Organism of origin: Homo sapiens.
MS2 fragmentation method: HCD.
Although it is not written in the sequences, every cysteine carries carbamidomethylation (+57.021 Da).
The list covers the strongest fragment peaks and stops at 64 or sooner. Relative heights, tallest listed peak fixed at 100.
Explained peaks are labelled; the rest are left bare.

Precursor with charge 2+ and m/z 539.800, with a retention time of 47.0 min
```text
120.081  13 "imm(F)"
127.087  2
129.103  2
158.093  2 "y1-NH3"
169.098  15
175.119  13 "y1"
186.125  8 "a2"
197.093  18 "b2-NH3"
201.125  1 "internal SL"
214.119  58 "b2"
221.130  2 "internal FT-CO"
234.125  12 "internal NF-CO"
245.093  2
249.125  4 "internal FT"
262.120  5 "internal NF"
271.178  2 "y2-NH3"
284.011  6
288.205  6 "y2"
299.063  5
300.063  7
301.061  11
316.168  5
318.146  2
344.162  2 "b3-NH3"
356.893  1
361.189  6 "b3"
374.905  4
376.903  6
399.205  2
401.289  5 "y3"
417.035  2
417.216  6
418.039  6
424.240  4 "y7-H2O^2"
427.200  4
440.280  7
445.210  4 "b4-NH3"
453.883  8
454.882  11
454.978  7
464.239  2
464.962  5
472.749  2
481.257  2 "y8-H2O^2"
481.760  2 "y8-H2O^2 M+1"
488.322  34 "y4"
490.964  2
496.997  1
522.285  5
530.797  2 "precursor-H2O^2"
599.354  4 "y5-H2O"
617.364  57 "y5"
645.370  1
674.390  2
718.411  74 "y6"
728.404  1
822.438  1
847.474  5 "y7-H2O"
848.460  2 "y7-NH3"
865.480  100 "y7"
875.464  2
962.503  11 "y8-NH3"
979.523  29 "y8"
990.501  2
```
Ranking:
#1 VNFTESLLR	firm
PTMs: none; Chemical formula: C48H79N13O15; Monoisotopic mass: 1077.5819 Da; Intensity explained: 77%; From protein: Programmed cell death protein 10 (PDCD10, Q9BUL8); Organism: Homo sapiens; Order taken from the database: none